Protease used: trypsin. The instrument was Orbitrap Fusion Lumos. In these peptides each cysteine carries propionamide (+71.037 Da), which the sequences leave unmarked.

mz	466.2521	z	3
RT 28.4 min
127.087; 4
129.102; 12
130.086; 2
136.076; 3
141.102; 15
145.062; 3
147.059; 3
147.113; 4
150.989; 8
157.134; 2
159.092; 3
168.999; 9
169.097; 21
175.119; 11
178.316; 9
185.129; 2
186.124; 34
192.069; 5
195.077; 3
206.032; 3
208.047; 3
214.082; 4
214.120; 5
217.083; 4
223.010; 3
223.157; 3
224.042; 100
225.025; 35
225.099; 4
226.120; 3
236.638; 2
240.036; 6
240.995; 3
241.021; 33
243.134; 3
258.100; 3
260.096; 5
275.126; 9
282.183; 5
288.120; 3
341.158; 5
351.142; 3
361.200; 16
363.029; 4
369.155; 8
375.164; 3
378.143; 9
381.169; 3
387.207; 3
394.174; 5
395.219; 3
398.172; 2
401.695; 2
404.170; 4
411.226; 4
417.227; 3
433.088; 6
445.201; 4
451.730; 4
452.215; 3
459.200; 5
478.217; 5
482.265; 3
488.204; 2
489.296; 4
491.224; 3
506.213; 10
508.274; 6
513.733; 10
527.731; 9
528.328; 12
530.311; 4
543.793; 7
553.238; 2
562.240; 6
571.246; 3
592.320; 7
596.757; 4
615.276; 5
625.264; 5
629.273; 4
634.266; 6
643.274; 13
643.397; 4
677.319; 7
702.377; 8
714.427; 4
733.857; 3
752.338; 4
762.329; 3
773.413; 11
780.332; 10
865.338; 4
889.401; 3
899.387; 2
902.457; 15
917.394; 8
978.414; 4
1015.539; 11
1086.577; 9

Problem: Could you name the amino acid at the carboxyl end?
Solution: Residue: arginine (R).

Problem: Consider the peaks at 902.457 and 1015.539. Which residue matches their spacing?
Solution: Taking the difference yields 113.082, in agreement with leucine or isoleucine (L/I), residue mass 113.084.

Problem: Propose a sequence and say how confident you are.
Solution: NVPALEACPQKR
Confidence: 99%
Other possibilities: none

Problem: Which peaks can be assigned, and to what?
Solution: y1 (175.119), a2 (186.124), b2 (214.120), y6++ (387.207), y7++ (451.730), y8++ (508.274), y4 (528.328), y9++ (543.793), y10++ (592.320), y5 (702.377), y6 (773.413), y7 (902.457), y8 (1015.539), y9 (1086.577)

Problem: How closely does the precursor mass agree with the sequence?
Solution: The m/z should be 466.2504 in theory, so the error is +3.7 ppm.

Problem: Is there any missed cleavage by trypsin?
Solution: missed=1; after K11.